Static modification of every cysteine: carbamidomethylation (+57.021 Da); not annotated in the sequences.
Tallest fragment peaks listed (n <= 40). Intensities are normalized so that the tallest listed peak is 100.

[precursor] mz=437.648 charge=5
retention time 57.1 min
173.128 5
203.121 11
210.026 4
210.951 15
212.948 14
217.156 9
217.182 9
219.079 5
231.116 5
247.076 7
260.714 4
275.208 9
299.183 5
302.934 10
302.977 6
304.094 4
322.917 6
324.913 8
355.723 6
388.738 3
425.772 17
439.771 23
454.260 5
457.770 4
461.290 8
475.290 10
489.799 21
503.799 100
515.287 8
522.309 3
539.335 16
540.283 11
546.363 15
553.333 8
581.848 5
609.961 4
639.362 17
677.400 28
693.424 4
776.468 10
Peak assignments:
* 275.21 = y2 +KK
* 546.36 = y5 +ATV
* 677.40 = y6 +M
* 776.47 = y7 +V
* 388.74 = y7 2+
* 454.26 = y8 2+ +M
* 540.28 = y10 2+ +GD
* 299.18 = b5 2+
* 355.72 = b6 2+ +L
* 439.77 = b8 2+ +PA
* 475.29 = b9 2+ +A
* 503.80 = b10 2+ +G
* 553.33 = b11 2+ +V
* 581.85 = b12 2+ +G
* 639.36 = b13 2+ +D
* 693.42 = b6-NH3
* 203.12 = int(MV-CO)
* 219.08 = int(DM-CO)
* 231.12 = int(MV)
* 247.08 = int(DM)
* 304.09 = int(GDM)
Potential peptides:
1. GRLNRLPAAGVGDMVMATVKK (0.99)
Modified residues: none
Taxon: Homo sapiens
Precursor neutral mass: 2183.204 Da
Stretches of unproven order: G1-R5, P7-A8, A17-V19

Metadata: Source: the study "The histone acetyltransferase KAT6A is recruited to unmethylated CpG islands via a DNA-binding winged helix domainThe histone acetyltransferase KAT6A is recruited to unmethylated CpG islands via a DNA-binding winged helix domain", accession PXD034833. Sample organism: Homo sapiens. Conditions of this sample: strain: HEK293; material: cells; extract: FLAG immunoprecipitation. The proteins had been digested by trypsin. Instrument and fragmentation method: Q Exactive HF, HCD.